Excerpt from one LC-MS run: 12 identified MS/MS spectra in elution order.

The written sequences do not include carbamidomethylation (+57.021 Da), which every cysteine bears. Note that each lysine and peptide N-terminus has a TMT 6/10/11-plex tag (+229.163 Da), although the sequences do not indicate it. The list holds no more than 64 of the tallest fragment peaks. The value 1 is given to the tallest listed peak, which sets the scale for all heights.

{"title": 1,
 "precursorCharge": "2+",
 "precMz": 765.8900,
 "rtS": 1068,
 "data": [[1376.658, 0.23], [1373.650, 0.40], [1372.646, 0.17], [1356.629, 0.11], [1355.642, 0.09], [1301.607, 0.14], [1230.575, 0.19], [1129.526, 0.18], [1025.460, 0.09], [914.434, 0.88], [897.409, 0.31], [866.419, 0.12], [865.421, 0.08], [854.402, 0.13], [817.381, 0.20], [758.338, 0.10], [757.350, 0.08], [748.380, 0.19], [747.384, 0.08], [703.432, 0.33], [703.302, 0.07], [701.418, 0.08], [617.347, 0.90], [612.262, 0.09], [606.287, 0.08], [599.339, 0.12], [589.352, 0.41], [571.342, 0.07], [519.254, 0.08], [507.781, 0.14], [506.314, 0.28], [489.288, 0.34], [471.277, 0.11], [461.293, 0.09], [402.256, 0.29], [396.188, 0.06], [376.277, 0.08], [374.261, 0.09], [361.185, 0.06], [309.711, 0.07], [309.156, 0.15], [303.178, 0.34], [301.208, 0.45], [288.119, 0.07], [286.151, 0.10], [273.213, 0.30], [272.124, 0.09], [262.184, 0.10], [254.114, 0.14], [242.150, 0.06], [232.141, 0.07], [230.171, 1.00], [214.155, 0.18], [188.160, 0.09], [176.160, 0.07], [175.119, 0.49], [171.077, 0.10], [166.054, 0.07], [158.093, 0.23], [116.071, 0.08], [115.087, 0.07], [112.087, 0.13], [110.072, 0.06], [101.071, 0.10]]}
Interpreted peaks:
ion	m/z
y1 +R	175.119
y2 +G	232.141
y3 +A	303.178
y5 +SE	519.254
y6 +S	606.287
y8 +PN	817.381
y9 +P	914.434
y11 +SQ	1129.526
y12 +T	1230.575
b1 +A	301.208
b2 +T	402.256
b3 +S	489.288
b4 +Q	617.347
y1-NH3	158.093
y3-NH3	286.151
y7-NH3	703.302
y9-NH3	897.409
y10-NH3	1025.460
b3-H2O	471.277
b4-H2O	599.339
a1	273.213
a2	374.261
a3	461.293
a4	589.352
internal-SEA	288.119
internal-PPN	309.156
internal-PPNS	396.188
internal-PPNSSE	612.262
imm. Q	101.071
imm. R-NH3	112.087
tag ion	230.171
Best candidate: ATSQPPNSSEAGR
How sure: firm
Elemental formula: C59[13C]4H104N19[15N]O24 | Error: +1.1 ppm | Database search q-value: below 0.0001 | From protein: Ena/VASP-like protein (Evl, P70429) | Precursor neutral mass: 1529.765 Da | Residues the ladder does not order: P6-N7, S9-E10

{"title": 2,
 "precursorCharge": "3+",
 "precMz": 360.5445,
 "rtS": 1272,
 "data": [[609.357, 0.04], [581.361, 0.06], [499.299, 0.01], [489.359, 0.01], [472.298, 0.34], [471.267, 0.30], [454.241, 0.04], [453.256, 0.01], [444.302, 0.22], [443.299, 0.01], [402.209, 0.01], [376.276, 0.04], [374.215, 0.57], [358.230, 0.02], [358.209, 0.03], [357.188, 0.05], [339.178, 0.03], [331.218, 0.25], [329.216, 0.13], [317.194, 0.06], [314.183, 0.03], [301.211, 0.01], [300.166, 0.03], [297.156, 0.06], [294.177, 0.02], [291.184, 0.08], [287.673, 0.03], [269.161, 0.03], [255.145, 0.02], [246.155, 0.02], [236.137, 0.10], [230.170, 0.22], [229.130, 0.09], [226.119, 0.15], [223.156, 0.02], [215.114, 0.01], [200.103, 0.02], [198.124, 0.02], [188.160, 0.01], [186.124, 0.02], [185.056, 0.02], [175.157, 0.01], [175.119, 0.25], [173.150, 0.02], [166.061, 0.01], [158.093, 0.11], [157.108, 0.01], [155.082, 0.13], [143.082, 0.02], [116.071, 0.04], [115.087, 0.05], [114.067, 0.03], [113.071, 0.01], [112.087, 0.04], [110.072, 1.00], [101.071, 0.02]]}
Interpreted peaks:
ion	m/z
y1 +R	175.119
y2 +A	246.155
y3 +A	317.194
y4 +G	374.215
y5 +P	471.267
y5++	236.137
b2 +EL	472.298
b3 +H	609.357
b7++	453.256
y1-H2O	157.108
y1-NH3	158.093
y2-NH3	229.130
y3-NH3	300.166
y4-NH3	357.188
y5-NH3	454.241
a1	331.218
a2	444.302
a3	581.361
internal-AA-CO	115.087
internal-AA	143.082
internal-PG	155.082
internal-GAA	200.103
internal-PGA	226.119
internal-PGAA	297.156
imm. H	110.072
imm. R-NH3	112.087
tag ion	230.170
Best candidate: ELHPGAAR
How sure: firm
Elemental formula: C44[13C]4H79N14[15N]O13 | Error: +2.8 ppm | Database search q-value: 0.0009 | From protein: Titin (Ttn, A2ASS6) | Precursor neutral mass: 1078.612 Da | Residues the ladder does not order: E1-L2

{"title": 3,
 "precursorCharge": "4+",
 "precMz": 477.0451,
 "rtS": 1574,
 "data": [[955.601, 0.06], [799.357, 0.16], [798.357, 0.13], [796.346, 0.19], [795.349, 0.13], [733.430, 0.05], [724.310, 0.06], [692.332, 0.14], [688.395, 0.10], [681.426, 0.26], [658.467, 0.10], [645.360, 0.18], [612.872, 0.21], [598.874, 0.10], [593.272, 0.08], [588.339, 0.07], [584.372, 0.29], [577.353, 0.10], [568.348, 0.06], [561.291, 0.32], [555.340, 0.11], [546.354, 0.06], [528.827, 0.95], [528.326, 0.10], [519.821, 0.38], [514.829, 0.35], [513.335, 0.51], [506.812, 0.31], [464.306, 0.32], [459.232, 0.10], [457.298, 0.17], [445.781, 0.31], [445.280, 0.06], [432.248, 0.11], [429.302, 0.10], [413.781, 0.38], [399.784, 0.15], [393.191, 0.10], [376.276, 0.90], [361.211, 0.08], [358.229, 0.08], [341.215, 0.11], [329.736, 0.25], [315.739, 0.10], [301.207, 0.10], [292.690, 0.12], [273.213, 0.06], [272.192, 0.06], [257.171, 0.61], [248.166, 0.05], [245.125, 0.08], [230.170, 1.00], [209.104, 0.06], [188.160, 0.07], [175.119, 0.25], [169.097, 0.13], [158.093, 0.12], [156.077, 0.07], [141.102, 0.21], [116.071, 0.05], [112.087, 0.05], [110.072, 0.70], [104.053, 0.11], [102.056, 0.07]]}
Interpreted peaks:
ion	m/z
y1 +K	376.276
y2 +H	513.335
y2++	257.171
y3 +A	584.372
y3++	292.690
y4 +P	681.426
y4++	341.215
b1 +A	301.207
b2 +K	658.467
b2++	329.736
b4++ +PA	413.781
b5 +E	955.601
b6++ +T	528.827
b7++ +P	577.353
b8++ +A	612.872
b6-H2O++	519.821
b7-H2O++	568.348
a1	273.213
internal-PA-CO	141.102
internal-PA	169.097
internal-AH	209.104
imm. E	102.056
imm. H	110.072
tag ion	230.170
Best candidate: AKPAETPAPAHK
How sure: firm
Elemental formula: C78[13C]12H148N19[15N]3O22 | Error: +3.2 ppm | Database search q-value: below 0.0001 | From protein: Dihydrolipoyllysine-residue succinyltransferase component of 2-oxoglutarate dehydrogenase complex, mitochondrial (Dlst, Q9D2G2) | Precursor neutral mass: 1904.151 Da | Residues the ladder does not order: P3-A4

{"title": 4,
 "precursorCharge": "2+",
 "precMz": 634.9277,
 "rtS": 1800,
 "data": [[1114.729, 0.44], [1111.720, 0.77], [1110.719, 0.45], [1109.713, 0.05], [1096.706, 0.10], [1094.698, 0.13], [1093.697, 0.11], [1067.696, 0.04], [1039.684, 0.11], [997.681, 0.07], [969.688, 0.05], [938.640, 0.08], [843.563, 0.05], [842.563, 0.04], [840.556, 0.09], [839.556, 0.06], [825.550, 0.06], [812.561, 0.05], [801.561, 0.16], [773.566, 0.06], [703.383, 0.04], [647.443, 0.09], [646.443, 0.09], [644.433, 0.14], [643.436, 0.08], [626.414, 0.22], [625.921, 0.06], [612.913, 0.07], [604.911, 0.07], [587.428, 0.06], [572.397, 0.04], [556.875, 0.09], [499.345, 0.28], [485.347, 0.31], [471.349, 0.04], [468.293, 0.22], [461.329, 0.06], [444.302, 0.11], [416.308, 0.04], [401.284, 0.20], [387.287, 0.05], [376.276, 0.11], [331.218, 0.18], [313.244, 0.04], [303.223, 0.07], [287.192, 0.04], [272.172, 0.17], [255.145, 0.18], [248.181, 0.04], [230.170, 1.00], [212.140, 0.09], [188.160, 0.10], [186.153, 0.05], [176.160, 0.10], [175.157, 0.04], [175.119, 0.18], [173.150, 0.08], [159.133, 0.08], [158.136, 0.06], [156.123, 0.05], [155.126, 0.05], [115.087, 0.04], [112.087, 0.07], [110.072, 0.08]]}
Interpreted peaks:
ion	m/z
y1 +R	175.119
y2 +P	272.172
y4 +PV	468.293
y5 +K	825.550
y6 +L	938.640
b1 +T	331.218
b2 +L	444.302
b3 +K	801.561
b5 +PV	997.681
b5++	499.345
y2-NH3	255.145
a1	303.223
a2	416.308
a3	773.566
a5	969.688
parent-H2O++	625.921
parent-NH3++	626.414
imm. R-NH3	112.087
tag ion	230.170
Best candidate: TLKPVPR
How sure: firm
Elemental formula: C53[13C]8H107N13[15N]2O13 | Error: +2.1 ppm | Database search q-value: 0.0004 | From protein: Leiomodin-3 (Lmod3, E9QA62) | Precursor neutral mass: 1267.841 Da | Residues the ladder does not order: P4-V5

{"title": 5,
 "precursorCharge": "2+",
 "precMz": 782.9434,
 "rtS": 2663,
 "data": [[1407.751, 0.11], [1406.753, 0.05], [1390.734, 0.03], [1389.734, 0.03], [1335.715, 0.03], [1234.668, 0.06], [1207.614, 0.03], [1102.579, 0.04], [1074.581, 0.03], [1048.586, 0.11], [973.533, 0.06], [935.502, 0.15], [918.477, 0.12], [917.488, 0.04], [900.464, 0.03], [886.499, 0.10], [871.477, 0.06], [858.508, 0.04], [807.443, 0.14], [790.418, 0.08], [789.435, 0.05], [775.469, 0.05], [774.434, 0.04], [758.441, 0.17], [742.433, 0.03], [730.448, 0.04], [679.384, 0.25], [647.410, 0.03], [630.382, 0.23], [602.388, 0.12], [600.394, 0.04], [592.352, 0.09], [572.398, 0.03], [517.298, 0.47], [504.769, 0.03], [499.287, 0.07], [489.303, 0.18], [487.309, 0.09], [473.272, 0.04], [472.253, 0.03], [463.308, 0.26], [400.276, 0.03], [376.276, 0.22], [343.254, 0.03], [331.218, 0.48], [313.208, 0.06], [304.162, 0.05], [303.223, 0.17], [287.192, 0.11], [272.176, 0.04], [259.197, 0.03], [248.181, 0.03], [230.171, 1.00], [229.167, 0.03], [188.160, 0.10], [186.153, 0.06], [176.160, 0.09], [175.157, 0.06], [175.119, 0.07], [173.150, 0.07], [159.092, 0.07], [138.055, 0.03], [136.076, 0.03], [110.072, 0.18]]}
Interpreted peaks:
ion	m/z
y1 +K	376.276
y2 +S	463.308
y3 +E	592.352
y4 +S	679.384
y5 +Q	807.443
y6 +Q	935.502
y7 +I	1048.586
y8 +W	1234.668
b1 +T	331.218
b2 +W	517.298
b3 +I	630.382
b4 +Q	758.441
b5 +Q	886.499
b6 +S	973.533
b7 +E	1102.579
y5-H2O	789.435
y5-NH3	790.418
y6-H2O	917.488
y6-NH3	918.477
b2-H2O	499.287
a1	303.223
a2	489.303
a3	602.388
a4	730.448
a5	858.508
a7	1074.581
parent-NH3++	774.434
imm. W	159.092
tag ion	230.171
Best candidate: TWIQQSESK
How sure: firm
Elemental formula: C64[13C]8H115N15[15N]2O21 | Error: +3.8 ppm | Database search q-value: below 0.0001 | Precursor neutral mass: 1563.872 Da | Residues the ladder does not order: none

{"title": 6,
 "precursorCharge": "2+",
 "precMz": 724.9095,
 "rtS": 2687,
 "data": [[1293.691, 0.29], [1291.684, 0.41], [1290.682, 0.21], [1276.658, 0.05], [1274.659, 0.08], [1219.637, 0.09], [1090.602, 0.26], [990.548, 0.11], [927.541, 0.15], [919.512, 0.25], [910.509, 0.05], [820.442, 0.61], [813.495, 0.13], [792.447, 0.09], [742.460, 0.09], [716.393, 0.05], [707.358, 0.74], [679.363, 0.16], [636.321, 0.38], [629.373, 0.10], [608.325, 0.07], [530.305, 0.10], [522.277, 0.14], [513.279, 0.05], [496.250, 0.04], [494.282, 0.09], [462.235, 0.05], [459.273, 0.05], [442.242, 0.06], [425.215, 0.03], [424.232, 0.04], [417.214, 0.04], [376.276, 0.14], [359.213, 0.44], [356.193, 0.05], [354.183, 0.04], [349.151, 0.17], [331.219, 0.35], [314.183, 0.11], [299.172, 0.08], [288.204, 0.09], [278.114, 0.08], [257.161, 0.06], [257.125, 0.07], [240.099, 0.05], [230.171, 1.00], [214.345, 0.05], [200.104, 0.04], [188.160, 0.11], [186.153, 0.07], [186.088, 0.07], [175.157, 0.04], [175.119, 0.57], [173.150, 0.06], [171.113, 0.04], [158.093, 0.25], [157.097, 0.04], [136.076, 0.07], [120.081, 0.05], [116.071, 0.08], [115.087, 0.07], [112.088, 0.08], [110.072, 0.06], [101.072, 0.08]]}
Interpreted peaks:
ion	m/z
y1 +R	175.119
y4 +QGV	459.273
y5 +A	530.305
y6 +V	629.373
y7 +L	742.460
y8 +A	813.495
y9 +N	927.541
y10 +Y	1090.602
b1 +E	359.213
b2 +Y	522.277
b3 +N	636.321
b4 +A	707.358
b5 +L	820.442
b6 +V	919.512
b7 +A	990.548
y1-NH3	158.093
y2-NH3	257.161
y3-NH3	314.183
y4-NH3	442.242
y5-NH3	513.279
y9-NH3	910.509
a1	331.219
a2	494.282
a3	608.325
a4	679.363
a5	792.447
parent-NH3++	716.393
internal-GV	157.097
internal-VA	171.113
internal-NA	186.088
internal-AQ	200.104
internal-AQG	257.125
internal-YN	278.114
internal-NAL	299.172
internal-YNA	349.151
internal-VAQG	356.193
internal-YNAL	462.235
imm. Q	101.072
imm. R-NH3	112.088
imm. Y	136.076
tag ion	230.171
Best candidate: EYNALVAQGVR
How sure: firm
Elemental formula: C61[13C]4H106N17[15N]O19 | Error: +4.0 ppm | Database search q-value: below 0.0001 | From protein: Mth938 domain-containing protein (Aamdc, Q8R0P4) | Precursor neutral mass: 1447.804 Da | Residues the ladder does not order: Q8-V10

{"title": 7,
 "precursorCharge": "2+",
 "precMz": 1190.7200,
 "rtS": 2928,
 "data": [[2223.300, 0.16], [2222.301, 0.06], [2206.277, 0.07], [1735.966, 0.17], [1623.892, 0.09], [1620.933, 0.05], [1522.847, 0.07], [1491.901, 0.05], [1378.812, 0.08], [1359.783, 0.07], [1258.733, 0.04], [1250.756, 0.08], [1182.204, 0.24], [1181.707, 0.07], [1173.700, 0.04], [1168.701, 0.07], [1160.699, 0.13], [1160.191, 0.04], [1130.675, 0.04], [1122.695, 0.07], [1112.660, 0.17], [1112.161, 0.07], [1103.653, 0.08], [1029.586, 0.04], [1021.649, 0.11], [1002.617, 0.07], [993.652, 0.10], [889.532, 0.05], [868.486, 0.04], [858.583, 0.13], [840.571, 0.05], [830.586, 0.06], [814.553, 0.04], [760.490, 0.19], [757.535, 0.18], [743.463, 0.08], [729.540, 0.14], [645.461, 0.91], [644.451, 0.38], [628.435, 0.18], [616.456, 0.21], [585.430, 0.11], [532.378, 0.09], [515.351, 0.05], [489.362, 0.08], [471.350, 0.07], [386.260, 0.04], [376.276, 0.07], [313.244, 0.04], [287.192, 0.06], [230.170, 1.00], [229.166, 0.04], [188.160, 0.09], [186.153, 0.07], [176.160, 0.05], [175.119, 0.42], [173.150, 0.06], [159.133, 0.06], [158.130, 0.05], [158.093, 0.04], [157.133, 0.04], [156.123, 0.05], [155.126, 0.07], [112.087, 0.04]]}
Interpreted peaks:
ion	m/z
y1 +R	175.119
y2 +K	532.378
y3 +L	645.461
y4 +D	760.490
y5 +E	889.532
y6 +L	1002.617
y7 +Q	1130.675
y8 +Q	1258.733
y9 +T	1359.783
y10 +Y	1522.847
y11 +T	1623.892
b1 +G	287.192
b2 +K	644.451
b3 +L	757.535
b4 +T	858.583
b5 +Y	1021.649
b6 +T	1122.695
b7 +Q	1250.756
b8 +Q	1378.812
b9 +L	1491.901
b10 +E	1620.933
b11 +D	1735.966
b11++	868.486
b13++ +LK	1103.653
y1-NH3	158.093
y2-NH3	515.351
y3-NH3	628.435
y4-NH3	743.463
y7-H2O	1112.660
b4-H2O	840.571
a2	616.456
a3	729.540
a4	830.586
a5	993.652
parent-H2O++	1181.707
parent-NH3++	1182.204
internal-KL	471.350
imm. R-NH3	112.087
tag ion	230.170
Best candidate: GKLTYTQQLEDLKR
How sure: firm
Elemental formula: C98[13C]12H185N24[15N]3O30 | Error: +6.7 ppm | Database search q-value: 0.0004 | From protein: Myosin-7 (Myh7, Q91Z83) | Precursor neutral mass: 2379.425 Da | Residues the ladder does not order: none

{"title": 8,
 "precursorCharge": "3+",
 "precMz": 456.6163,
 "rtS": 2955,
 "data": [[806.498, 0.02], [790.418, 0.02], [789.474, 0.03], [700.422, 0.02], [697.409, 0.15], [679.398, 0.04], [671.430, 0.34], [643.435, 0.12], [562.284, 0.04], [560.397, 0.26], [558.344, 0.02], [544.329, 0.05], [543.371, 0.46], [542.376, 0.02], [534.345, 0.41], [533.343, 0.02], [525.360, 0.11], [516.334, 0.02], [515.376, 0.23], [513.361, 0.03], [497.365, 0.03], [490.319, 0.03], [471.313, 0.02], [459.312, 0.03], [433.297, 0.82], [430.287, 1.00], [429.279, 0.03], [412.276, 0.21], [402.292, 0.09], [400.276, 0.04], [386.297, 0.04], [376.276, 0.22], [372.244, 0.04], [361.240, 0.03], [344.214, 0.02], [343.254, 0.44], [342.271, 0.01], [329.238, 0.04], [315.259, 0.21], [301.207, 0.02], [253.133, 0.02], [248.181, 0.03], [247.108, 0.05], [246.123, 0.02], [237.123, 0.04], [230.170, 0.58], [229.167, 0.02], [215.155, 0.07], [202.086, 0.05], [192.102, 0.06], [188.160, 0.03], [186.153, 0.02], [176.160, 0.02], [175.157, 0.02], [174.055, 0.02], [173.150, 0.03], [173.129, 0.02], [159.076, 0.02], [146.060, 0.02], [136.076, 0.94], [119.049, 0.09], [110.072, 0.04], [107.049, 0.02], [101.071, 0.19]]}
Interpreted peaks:
ion	m/z
y1 +K	376.276
y2 +G	433.297
y3 +T	534.345
y4 +Y	697.409
b1 +I	343.254
b2 +S	430.287
b3 +L	543.371
b4 +Q	671.430
y3-H2O	516.334
y4-H2O	679.398
b2-H2O	412.276
b3-H2O	525.360
a1	315.259
a2	402.292
a3	515.376
a4	643.435
internal-TG	159.076
imm. Q	101.071
imm. Y	136.076
tag ion	230.170
Best candidate: ISLQYTGK
How sure: firm
Elemental formula: C57[13C]8H108N12[15N]2O17 | Error: +3.3 ppm | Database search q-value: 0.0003 | From protein: Titin (Ttn, A2ASS6) | Precursor neutral mass: 1366.827 Da | Residues the ladder does not order: none

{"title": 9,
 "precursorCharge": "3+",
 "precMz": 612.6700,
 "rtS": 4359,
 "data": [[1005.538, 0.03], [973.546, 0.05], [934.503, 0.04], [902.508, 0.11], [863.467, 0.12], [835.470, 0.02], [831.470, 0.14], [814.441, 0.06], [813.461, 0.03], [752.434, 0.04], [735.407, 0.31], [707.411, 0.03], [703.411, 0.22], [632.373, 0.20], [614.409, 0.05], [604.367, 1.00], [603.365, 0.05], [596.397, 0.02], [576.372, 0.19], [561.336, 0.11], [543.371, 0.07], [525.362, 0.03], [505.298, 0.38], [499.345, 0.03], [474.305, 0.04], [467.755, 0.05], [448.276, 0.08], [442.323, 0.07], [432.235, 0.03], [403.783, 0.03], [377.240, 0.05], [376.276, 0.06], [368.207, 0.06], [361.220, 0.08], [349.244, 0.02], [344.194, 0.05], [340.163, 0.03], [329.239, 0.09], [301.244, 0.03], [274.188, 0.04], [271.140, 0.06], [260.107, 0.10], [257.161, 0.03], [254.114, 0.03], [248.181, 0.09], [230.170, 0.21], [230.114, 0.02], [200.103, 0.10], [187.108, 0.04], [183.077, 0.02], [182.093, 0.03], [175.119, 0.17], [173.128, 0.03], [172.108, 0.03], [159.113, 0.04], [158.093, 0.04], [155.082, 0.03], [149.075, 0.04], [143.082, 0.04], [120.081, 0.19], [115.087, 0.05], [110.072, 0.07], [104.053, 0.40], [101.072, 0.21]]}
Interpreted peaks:
ion	m/z
y1 +R	175.119
y2 +V	274.188
y3 +S	361.220
y4 +I	474.305
y5 +S	561.336
y6 +A	632.373
y7 +A	703.411
y8 +Q	831.470
y9 +A	902.508
y10 +A	973.546
b1 +F	377.240
b2 +A	448.276
b3 +G	505.298
b4 +V	604.367
b5 +M	735.407
b6 +Q	863.467
b7 +A	934.503
b8 +A	1005.538
y1-NH3	158.093
y2-NH3	257.161
y3-NH3	344.194
y3-H2O++	172.108
y8-H2O	813.461
y8-NH3	814.441
a1	349.244
a4	576.372
a5	707.411
a6	835.470
internal-AA-CO	115.087
internal-AA	143.082
internal-SV-CO	159.113
internal-SV	187.108
internal-QA	200.103
internal-AAS	230.114
internal-MQ	260.107
internal-QAA	271.140
imm. Q	101.072
imm. M	104.053
imm. F	120.081
tag ion	230.170
Best candidate: FAGVMQAAQAASISVR
How sure: good
Elemental formula: C77[13C]4H135N22[15N]O23S | Error: -2.4 ppm | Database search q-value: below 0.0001 | From protein: Hydroxymethylglutaryl-CoA lyase, mitochondrial (Hmgcl, P38060) | Precursor neutral mass: 1834.988 Da | Residues the ladder does not order: none

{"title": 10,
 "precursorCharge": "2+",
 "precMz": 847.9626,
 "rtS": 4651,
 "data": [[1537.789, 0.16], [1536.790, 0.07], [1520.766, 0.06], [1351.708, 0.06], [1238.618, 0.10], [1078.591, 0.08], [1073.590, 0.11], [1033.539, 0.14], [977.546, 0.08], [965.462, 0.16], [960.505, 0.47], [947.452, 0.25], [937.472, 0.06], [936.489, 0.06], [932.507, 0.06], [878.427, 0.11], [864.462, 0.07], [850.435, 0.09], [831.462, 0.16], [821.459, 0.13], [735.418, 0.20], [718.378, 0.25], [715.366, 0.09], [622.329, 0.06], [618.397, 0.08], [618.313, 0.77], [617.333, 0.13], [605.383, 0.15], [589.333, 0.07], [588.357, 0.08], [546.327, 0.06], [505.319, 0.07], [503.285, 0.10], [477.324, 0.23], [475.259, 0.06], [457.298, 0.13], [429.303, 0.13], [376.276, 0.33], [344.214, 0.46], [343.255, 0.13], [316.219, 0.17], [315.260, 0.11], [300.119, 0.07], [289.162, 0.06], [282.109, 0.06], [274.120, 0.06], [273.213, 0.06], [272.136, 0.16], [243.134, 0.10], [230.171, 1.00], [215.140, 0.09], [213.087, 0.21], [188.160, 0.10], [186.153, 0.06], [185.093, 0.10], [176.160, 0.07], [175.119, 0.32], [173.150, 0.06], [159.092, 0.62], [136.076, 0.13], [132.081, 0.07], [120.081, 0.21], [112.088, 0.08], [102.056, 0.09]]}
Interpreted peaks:
ion	m/z
y1 +R	175.119
y2 +N	289.162
y4 +SV	475.259
y5 +F	622.329
y6 +L	735.418
y7 +E	864.462
y8 +L	977.546
y9 +T	1078.591
y10 +C	1238.618
y11 +L	1351.708
b1 +N	344.214
b2 +L	457.298
b3 +C	617.333
b4 +T	718.378
b5 +L	831.462
b6 +E	960.505
b7 +L	1073.590
y2-NH3	272.136
a1	316.219
a2	429.303
a3	589.333
a6	932.507
internal-LELF	503.285
imm. E	102.056
imm. R-NH3	112.088
imm. F	120.081
tag ion	230.171
Best candidate: NLCTLELFSVNR
How sure: firm
Elemental formula: C71[13C]4H124N19[15N]O22S | Error: +4.8 ppm | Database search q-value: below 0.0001 | From protein: Titin (Ttn, A2ASS6) | Precursor neutral mass: 1693.911 Da | Residues the ladder does not order: S9-V10

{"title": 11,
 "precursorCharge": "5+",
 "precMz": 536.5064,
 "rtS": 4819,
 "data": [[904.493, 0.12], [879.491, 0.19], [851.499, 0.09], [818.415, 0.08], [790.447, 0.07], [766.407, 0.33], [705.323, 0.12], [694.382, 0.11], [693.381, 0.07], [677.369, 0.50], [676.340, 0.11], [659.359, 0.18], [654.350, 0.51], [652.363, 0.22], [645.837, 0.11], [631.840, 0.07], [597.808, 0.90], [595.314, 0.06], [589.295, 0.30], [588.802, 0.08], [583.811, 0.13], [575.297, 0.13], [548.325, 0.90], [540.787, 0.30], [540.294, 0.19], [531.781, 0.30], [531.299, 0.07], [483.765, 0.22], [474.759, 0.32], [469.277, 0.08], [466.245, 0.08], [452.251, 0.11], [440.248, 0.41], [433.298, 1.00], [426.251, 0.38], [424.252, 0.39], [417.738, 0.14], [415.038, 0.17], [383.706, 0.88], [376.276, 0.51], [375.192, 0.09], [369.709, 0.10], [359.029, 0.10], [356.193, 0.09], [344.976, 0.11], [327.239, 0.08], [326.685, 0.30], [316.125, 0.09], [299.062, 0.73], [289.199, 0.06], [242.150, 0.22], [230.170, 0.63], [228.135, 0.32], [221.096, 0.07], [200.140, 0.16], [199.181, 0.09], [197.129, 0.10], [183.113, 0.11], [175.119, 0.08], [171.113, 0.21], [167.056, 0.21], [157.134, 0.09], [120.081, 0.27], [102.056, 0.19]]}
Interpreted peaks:
ion	m/z
y1 +K	376.276
y2 +G	433.298
b2 +GH	424.252
b4 +LD	652.363
b4++	326.685
b5 +N	766.407
b5++	383.706
b6 +I	879.491
b6++	440.248
b7++ +S	483.765
b8++ +N	540.787
b9++ +N	597.808
b10++ +L	654.350
y4-NH3	659.359
b5-NH3++	375.192
b7-H2O++	474.759
b8-H2O++	531.781
b9-H2O++	588.802
b9-NH3++	589.295
b10-NH3++	645.837
a6	851.499
internal-IG	171.113
internal-NI-CO	200.140
internal-NI	228.135
internal-IGA	242.150
internal-SNN	316.125
internal-GAIN	356.193
imm. E	102.056
tag ion	230.170
Best candidate: GHLDNISNNLLIGAINIENGK via the M+1 peak
How sure: good
Elemental formula: C111[13C]8H199N31[15N]2O36 | Precursor neutral mass: 2677.496 Da (M+1 peak) | Residues the ladder does not order: G1-H2, L3-D4, L11-N19

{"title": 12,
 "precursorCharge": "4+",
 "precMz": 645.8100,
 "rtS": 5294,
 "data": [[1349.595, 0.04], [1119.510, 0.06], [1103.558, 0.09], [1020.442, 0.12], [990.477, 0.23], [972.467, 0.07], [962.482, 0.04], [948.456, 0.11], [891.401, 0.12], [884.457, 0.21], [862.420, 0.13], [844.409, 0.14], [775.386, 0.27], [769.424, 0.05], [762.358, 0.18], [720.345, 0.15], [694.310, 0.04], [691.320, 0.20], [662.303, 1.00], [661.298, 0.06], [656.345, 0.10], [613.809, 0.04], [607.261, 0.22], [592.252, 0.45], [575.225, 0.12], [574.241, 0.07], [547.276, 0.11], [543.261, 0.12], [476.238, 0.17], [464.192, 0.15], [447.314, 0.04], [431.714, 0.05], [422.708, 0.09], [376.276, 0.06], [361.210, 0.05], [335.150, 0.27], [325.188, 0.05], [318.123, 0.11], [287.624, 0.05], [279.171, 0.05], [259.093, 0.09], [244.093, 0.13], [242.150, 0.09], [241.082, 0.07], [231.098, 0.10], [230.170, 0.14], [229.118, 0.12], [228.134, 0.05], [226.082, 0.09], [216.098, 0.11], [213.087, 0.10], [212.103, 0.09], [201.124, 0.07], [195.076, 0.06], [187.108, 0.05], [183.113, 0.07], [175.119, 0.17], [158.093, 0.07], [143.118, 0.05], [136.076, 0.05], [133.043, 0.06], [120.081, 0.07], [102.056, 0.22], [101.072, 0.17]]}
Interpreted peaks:
ion	m/z
y1 +R	175.119
y2 +C	335.150
y3 +E	464.192
y4 +Q	592.252
y5 +V	691.320
y6 +A	762.358
y7 +E	891.401
y8 +E	1020.442
y9 +V	1119.510
y11 +TE	1349.595
b1 +M	361.210
b2 +D	476.238
b3 +A	547.276
b4 +D	662.303
b5 +L	775.386
b6 +S	862.420
b7 +Q	990.477
b8 +L	1103.558
y1-NH3	158.093
y2-NH3	318.123
y4-H2O	574.241
y4-NH3	575.225
y4-H2O++	287.624
b6-H2O	844.409
b7-H2O	972.467
a7	962.482
internal-LS-H2O	183.113
internal-LS	201.124
internal-TE-H2O	213.087
internal-SQ	216.098
internal-VQ	228.134
internal-DL	229.118
internal-TE	231.098
internal-EE-H2O	241.082
internal-QL	242.150
internal-EE	259.093
imm. Q	101.072
imm. E	102.056
imm. C(cam)	133.043
tag ion	230.170
Best candidate: MDADLSQLQTEVEEAVQECR
How sure: firm
Elemental formula: C102[13C]4H175N28[15N]O41S2 | Error: +2.4 ppm | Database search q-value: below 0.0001 | From protein: Myosin-7 (Myh7, Q91Z83) | Precursor neutral mass: 2579.211 Da | Residues the ladder does not order: T10-E11

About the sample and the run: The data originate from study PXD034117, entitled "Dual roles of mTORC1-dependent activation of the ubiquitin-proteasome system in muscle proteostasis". organism=Mus musculus. Conditions of this sample: material: skeletal muscle. enzyme=trypsin. Instrument = Q Exactive HF.